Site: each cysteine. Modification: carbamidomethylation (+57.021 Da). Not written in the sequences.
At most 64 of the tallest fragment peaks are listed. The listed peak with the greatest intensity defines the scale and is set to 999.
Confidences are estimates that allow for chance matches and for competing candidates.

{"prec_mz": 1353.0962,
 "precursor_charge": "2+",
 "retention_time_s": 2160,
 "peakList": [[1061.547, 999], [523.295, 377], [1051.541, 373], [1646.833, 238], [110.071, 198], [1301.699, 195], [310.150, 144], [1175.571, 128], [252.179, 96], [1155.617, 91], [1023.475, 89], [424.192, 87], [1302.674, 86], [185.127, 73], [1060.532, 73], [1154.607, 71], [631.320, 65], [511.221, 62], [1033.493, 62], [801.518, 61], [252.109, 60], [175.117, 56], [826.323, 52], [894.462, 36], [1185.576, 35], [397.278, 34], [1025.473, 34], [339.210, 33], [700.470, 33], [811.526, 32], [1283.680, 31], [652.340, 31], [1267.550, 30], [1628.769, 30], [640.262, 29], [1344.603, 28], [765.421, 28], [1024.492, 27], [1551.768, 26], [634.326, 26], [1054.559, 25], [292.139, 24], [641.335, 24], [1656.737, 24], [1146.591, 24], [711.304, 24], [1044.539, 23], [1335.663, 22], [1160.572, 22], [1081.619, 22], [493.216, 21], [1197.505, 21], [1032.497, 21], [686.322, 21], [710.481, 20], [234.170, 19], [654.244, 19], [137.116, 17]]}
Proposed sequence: TAHNSEADLEESFNEHELEPSSPK[Label:13C(6)15N(2)]
Estimated confidence: high, 90%
Modifications: a heavy SILAC label on K24
Chemical formula: C107[13C]6H169N29[15N]2O46
Monoisotopic mass: 2704.1980 Da
Matched intensity: 29%
Cleavages seen: 14 of 23
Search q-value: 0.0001
What each peak is: 523.30 -> y5; 110.07 -> imm. H; 310.15 -> b3; 252.18 -> y2; 424.19 -> b4; 511.22 -> b5; 826.32 -> b8; 894.46 -> y8; 339.21 -> y3; 652.34 -> y6; 640.26 -> b6; 765.42 -> y7; 634.33 -> y6-18; 292.14 -> b3-18; 711.30 -> b7; 1160.57 -> y10; 493.22 -> b5-18; 1197.51 -> b11; 234.17 -> y2-18; 137.12 -> y1-18

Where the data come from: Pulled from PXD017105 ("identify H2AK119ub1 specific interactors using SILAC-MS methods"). Derived from Homo sapiens. Recorded for this sample: strain: HEK293T; material: nuclear extract pull-down; extract: mononucleosome pull-down, in-gel digest; bait: H2AK119ub1 mononucleosome and unmodified H2A mononucleosome mixed. The digesting enzyme was trypsin. Instrument used: Q Exactive. Fragmentation used: HCD.